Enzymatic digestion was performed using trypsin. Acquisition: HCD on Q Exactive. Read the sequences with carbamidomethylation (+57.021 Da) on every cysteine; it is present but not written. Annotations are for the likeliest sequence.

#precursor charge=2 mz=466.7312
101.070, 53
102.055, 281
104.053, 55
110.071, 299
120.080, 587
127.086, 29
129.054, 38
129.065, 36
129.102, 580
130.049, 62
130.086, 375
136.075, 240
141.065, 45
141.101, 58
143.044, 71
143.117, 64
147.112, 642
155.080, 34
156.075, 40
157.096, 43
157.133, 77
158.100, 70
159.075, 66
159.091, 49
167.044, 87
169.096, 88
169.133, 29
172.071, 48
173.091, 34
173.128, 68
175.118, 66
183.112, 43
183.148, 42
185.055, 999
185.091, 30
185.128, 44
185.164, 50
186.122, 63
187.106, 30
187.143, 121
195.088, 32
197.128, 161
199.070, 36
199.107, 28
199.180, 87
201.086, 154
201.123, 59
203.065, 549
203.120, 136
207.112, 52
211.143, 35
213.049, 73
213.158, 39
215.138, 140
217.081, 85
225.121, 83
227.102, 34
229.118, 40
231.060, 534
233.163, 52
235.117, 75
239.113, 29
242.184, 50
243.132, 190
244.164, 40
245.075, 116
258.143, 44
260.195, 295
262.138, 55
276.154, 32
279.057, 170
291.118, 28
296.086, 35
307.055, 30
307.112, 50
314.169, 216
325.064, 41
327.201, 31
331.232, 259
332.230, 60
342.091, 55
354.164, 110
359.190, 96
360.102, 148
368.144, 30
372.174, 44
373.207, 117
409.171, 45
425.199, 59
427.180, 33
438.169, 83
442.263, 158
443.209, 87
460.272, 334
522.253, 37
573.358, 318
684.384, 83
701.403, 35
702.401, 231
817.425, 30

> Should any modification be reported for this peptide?
Negative.

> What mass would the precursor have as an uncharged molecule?
Result 931.448 Da; calc: (m/z − 1.00728) × 2.

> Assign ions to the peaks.
102.055 -> immonium E; 129.102 -> y1-H2O; 130.086 -> y1-NH3; 147.112 -> y1; 203.065 -> a2; 213.049 -> b2-H2O; 231.060 -> b2; 242.184 -> y2-H2O; 260.195 -> y2; 314.169 -> internal IEA; 331.232 -> y3; 342.091 -> b3-H2O; 354.164 -> internal EIE-H2O; 360.102 -> b3; 372.174 -> internal EIE; 442.263 -> y4-H2O; 443.209 -> internal EIEA; 460.272 -> y4; 573.358 -> y5; 684.384 -> y6-H2O; 702.401 -> y6; 817.425 -> y7

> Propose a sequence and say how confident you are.
DDEIEALK [0.99]

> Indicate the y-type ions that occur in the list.
y1, y2, y3, y4, y5, y6 and y7.